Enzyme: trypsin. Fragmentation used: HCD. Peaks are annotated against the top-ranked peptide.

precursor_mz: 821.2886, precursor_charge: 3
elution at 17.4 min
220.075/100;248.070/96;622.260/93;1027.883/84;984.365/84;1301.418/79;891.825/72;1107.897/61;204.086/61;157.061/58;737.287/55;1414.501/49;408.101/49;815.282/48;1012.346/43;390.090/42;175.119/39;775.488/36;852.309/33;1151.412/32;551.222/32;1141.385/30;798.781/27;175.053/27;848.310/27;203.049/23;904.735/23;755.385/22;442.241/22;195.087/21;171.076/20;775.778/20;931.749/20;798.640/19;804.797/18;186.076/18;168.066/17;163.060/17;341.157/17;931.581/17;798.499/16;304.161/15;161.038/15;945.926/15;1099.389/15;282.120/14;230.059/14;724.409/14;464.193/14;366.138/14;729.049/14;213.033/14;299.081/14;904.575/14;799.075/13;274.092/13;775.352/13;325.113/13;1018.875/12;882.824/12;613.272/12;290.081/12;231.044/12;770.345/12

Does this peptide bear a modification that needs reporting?
Yes. Mods: carbamidomethylation on C1, carbamidomethylation on C3, carbamidomethylation on C12, carbamidomethylation on C14 and carbamidomethylation on C19.

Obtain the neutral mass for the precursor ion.
(m/z − 1.00728) × 3 = 2460.844 Da.

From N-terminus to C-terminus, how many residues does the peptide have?
The peptide has 21 residues.

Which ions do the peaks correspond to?
y1 175.119
y2 304.161
y3 464.193
y4 551.222
y5 622.260
y6 737.287
y7 852.309
y8 1012.346
y9 1141.385
y10 1301.418
y11 1414.501
y13²⁺ 804.797
y14²⁺ 848.310
y15²⁺ 891.825
y17²⁺ 984.365
y18²⁺ 1027.883
y19²⁺ 1107.897
y20²⁺ 1151.412
b2 248.070
b3 408.101
y15-H2O²⁺ 882.824
y18-H2O²⁺ 1018.875
y19-NH3²⁺ 1099.389
b2-H2O 230.059
b3-H2O 390.090
a2 220.075
prec-H2O³⁺ 815.282
internal-GH 195.087
internal-SGH 282.120
internal-C[Carbamidomethyl]E 290.081

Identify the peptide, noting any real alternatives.
* C[Carbamidomethyl]SC[Carbamidomethyl]SGQSSGHLC[Carbamidomethyl]EC[Carbamidomethyl]DDASC[Carbamidomethyl]ER [99%]

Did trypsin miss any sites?
There are none.

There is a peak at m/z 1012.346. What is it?
The peak at m/z 1012.346 belongs to y8, i.e. the last 8 residues (CDDASCER), charge 1+.